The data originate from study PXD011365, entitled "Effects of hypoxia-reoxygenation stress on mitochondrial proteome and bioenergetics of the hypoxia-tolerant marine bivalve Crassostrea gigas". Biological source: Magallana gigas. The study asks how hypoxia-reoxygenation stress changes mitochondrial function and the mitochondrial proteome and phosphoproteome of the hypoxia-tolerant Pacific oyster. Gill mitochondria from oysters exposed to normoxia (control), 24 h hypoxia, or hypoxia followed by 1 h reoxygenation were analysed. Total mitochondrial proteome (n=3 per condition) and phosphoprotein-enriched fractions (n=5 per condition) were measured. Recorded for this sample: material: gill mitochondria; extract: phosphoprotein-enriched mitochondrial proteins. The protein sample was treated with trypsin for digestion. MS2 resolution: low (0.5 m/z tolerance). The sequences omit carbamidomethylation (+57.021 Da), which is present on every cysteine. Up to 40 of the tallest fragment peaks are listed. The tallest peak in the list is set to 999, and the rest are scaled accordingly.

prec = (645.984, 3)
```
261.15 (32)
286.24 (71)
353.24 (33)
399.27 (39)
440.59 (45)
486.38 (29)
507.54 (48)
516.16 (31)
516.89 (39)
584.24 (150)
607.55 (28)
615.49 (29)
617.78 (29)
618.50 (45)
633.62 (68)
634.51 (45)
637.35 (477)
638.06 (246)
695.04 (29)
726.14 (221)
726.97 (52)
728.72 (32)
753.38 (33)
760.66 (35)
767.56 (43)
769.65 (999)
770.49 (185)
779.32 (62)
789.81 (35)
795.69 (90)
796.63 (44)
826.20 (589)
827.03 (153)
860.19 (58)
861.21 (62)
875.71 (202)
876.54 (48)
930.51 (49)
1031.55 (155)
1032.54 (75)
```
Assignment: ADVISFGTLAEMNHFQR (high)
Calculated mass: 1934.9309 Da
Share of listed intensity explained: 49%
Matched peaks:
- b4, 399.27
- b5, 486.38
- y8^2+, 516.89
- y15^3+, 584.24
- b12^2+, 618.50
- y12^2+, 726.14
- y13^2+, 769.65
- y14^2+, 826.20
- y15^2+, 875.71